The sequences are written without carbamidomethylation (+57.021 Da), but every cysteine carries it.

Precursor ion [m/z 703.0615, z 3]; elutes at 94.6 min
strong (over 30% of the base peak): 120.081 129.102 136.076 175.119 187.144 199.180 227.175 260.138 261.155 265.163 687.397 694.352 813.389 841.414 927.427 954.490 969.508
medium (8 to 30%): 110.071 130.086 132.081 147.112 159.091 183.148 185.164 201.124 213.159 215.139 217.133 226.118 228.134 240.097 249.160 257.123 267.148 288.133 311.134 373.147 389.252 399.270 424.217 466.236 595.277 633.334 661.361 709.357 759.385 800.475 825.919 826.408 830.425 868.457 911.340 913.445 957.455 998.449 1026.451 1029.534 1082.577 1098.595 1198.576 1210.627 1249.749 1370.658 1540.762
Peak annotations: 175.119 is y1; 389.252 is y3; 868.457 is y7; 969.508 is y8; 1082.577 is y9; 1210.627 is y10; 1370.658 is y11; 1540.762 is y13; 227.175 is b2; 825.919 is y14-H2O^2+; 826.408 is y14-NH3^2+; 199.180 is a2; 110.071 is imm. H
Top hit: LLIVQGLCQLTENHVTIR [0.90]
Backbone bonds with an ion: 9 of 17
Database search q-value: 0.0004
Protein: V-type proton ATPase subunit E (LOC552720, A0A7M7R8S2)
Position in protein: 118-135
Species: Apis mellifera
Order not fixed by the main ion series: I3-Q5, G6-L7, E12-V15, T16-I17

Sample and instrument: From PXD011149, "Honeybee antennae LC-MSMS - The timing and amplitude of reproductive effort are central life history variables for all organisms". Sample species: Apis mellifera. Nurse bee antennae homogenized in liquid nitrogen, urea/thiourea/CHAPS lysis, trypsin digestion, high pH reversed-phase fractionation into 7 fractions; nano-LC-MS/MS on Q Exactive HF with EASY-nLC 1200; label-free quantification in PEAKS. The sample was digested using trypsin.